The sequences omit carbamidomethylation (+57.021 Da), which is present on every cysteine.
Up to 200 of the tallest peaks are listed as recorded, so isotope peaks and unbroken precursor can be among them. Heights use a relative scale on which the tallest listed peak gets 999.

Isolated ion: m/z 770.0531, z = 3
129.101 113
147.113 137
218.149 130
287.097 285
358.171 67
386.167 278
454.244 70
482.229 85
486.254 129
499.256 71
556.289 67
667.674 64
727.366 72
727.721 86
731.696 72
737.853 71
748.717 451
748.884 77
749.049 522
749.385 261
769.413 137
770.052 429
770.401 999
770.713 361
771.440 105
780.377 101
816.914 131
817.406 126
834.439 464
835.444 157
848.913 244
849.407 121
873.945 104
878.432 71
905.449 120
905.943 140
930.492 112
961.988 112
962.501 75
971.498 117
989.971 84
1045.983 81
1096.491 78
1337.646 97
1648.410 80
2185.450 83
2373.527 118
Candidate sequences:
* DGNVLLHEM(ox)AIQHPTASM(ox)IAK: near certain
Modified residues: oxidation on M9 and oxidation on M18
Chemical formula: C98H162N28O32S2
Calculated mass: 2307.1351 Da
Intensity explained: 65%
Backbone bonds with an ion: 11 of 20
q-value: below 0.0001
Taxon: Caenorhabditis elegans
Annotated peaks:
147.11  y1+ +K
218.15  y2+ +A
834.44  y8+
971.50  y9+ +H
486.25  y9++
780.38  y14++
848.91  y15++ +H
905.45  y16++ +L
961.99  y17++ +L
287.10  b3+ +DGN
386.17  b4+ +V
499.26  b5+ +L
878.43  b8+ +LHE
1096.49  b10+ +M(ox)A
1337.65  b12+ +IQ
737.85  b13++ +H
1045.98  b19++
129.10  y1-H2O+
817.41  y8-NH3+
816.91  y15-CH4SO++
482.23  b5-NH3+
358.17  a4+
748.72  parent-CH4SO+++
770.05  parent+++
749.05  parent-CH4SO+++ iso1
749.39  parent-CH4SO+++ iso2
835.44  y8+ iso1
849.41  y15++ iso1
905.94  y16++ iso1

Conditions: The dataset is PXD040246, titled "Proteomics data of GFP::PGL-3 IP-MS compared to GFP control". The sample under study is from Caenorhabditis elegans. Sample conditions: material: embryos; treatment: heat stress (26 °C); extract: GFP-Trap immunoprecipitation. The proteins had been digested by trypsin. Run on Orbitrap Exploris 480, fragmented with HCD.